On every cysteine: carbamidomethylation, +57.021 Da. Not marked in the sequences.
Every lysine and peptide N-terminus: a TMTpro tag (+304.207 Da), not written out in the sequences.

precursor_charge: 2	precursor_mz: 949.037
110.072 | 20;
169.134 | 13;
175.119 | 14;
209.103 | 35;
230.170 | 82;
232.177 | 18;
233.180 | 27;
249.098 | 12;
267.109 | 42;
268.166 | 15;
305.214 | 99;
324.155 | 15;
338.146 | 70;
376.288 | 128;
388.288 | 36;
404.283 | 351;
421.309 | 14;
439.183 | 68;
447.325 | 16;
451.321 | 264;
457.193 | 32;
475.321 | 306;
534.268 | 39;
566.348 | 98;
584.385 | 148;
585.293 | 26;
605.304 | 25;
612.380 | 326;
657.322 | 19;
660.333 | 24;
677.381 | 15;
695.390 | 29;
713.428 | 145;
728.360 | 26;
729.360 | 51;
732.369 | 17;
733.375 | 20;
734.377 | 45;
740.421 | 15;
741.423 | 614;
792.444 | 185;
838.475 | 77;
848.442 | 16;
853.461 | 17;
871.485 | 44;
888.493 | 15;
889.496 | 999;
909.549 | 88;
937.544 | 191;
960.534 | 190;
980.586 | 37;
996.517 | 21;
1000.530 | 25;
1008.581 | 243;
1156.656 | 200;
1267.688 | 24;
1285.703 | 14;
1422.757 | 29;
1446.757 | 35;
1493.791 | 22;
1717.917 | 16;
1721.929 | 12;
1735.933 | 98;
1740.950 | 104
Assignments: imm(H) at 110.072, AH internal at 209.103, HE-H2O internal at 249.098, HE internal at 267.109, PVA internal at 268.166, cleaved tag at 305.214, PPE internal at 324.155, AHE internal at 338.146, a1 at 376.288, b1 at 404.283, PPED internal at 439.183, a2 at 447.325, y1 at 451.321, b2 at 475.321, y2 at 566.348, a3 at 584.385, b3 at 612.380, y3-H2O at 677.381, y3 at 695.390, a4 at 713.428, b4 at 741.423, y4 at 792.444, b5 at 838.475, y5-H2O at 871.485, y5 at 889.496, a6 at 909.549, b6 at 937.544, y6 at 960.534, a7 at 980.586, b7 at 1008.581, y8 at 1156.656, y9-H2O at 1267.688, y9 at 1285.703, y10 at 1422.757, b11 at 1446.757, y11 at 1493.791
Top hit: VAHEPVAPPEDK (confidence 99%)
Elemental formula: C73[13C]14H139N17[15N]4O25; Matched intensity: 86%; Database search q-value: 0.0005; Measured neutral mass: 1896.059 Da; Residues the ladder does not order: none

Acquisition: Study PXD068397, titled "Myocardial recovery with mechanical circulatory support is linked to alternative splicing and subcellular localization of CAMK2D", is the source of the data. The sample derives from Homo sapiens. Cleavage enzyme: trypsin. Acquisition was done on Q Exactive HF-X. Charge deconvolution was applied to those fragments whose charge was readable.